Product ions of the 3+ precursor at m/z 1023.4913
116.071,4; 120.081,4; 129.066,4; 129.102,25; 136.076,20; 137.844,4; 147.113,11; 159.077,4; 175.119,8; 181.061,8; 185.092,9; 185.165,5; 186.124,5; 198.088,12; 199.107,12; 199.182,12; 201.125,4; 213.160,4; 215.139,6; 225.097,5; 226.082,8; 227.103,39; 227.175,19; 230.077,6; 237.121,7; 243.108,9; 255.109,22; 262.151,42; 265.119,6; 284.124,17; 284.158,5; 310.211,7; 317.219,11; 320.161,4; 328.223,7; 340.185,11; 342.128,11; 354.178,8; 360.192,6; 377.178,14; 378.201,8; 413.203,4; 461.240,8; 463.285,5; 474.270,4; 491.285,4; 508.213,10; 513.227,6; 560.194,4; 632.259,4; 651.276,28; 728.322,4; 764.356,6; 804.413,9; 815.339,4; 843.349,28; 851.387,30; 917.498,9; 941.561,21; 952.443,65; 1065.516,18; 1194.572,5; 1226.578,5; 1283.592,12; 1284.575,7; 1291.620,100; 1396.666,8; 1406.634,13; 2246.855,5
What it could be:
* LLTYLTTEPSVNDSQDPEITSIE(me)MDSR - 90%
PTMs: methylation on E23
Formula: C130H210N32O51S
Theoretical neutral mass: 3067.4543 Da
Error: -0.7 ppm
Bonds covered: 15 of 26
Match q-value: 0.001
Protein's organism: Bacillus subtilis
Ion assignments: imm Y 136.076; y(1) 175.119; PS internal 185.092; EP-CO internal 199.107; a(2) 199.182; LT internal 215.139; EP internal 227.103; b(2) 227.175; ND internal 230.077; TY-CO internal 237.121; y(2) 262.151; TY internal 265.119; PSV internal 284.158; b(3)-H2O 310.211; b(3) 328.223; PEI internal 340.185; DPE internal 342.128; LTY-H2O internal 360.192; y(3) 377.178; LTY internal 378.201; EPSV internal 413.203; b(4) 491.285; y(4) 508.213; PSVND internal 513.227; y(5) 651.276; y(6) 764.356; y(7) 851.387; b(8)-H2O 917.498; y(8) 952.443; y(9) 1065.516; y(10) 1194.572; y(11) 1291.620; y(12) 1406.634

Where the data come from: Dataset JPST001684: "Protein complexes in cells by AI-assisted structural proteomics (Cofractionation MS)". Source species: Bacillus subtilis subsp. subtilis str. 168. Sample details: strain: 168. The sample was digested using trypsin. Acquisition instrument: Q Exactive.